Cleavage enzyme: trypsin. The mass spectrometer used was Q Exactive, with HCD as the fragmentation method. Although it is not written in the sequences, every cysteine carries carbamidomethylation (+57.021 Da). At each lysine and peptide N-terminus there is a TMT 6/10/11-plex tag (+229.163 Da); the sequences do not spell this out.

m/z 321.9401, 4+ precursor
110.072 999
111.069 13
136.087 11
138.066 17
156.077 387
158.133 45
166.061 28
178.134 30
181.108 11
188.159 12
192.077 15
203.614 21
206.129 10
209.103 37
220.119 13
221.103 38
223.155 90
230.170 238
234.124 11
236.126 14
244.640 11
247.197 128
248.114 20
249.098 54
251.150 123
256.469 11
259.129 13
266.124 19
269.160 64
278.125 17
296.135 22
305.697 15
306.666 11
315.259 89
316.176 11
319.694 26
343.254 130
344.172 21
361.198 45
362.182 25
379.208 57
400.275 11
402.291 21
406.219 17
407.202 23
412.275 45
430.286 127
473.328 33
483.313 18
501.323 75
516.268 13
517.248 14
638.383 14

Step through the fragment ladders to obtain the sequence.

Converting the precursor at m/z 321.9401 (4+) to neutral mass gives 1283.731 Da.

y ions in order from the C-terminus, measured from water plus a proton (19.018):
y1 156.077: +137.059 = H
y2 269.160: +113.083 = L/I
y3 406.219: +137.059 = H
Between the last y ion and the whole peptide (MH+): 878.52 = a stretch of undetermined residues

b series read N-terminus first; origin at a proton (1.007):
b1 343.254: +342.247 = L/I with the terminal +229.16
b2 430.286: +87.032 = S
b3 501.323: +71.037 = A
b4 638.383: +137.060 = H

Given the precursor mass, the b ion at 638.383 and the y ion at 406.219 break bonds that are 241.14 apart: a gap consistent with L/I + Q

Together the steps give LSAH[gap 241.14]HLH, with each open stretch written as its mass. Any L could be I.

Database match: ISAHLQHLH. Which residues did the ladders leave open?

241.14: LQ, 241.143 by calculation
Its calculated mass is 1283.730 Da, and the precursor gives 1283.731.

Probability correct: 0.99
Assigned peaks:
110.072 → immonium H
138.066 → y1-H2O
156.077 → y1
181.108 → int AH-CO
203.614 → y3(2+)
209.103 → int AH
230.170 → whole tag
251.150 → y2-H2O
259.129 → y4-NH3(2+)
266.124 → int QH
269.160 → y2
278.125 → int SAH-H2O
296.135 → int SAH
315.259 → a1
319.694 → b4(2+)
343.254 → b1
379.208 → int HLQ
402.291 → a2
406.219 → y3
412.275 → b2-H2O
430.286 → b2
473.328 → a3
483.313 → b3-H2O
501.323 → b3
516.268 → y4-H2O
517.248 → y4-NH3
638.383 → b4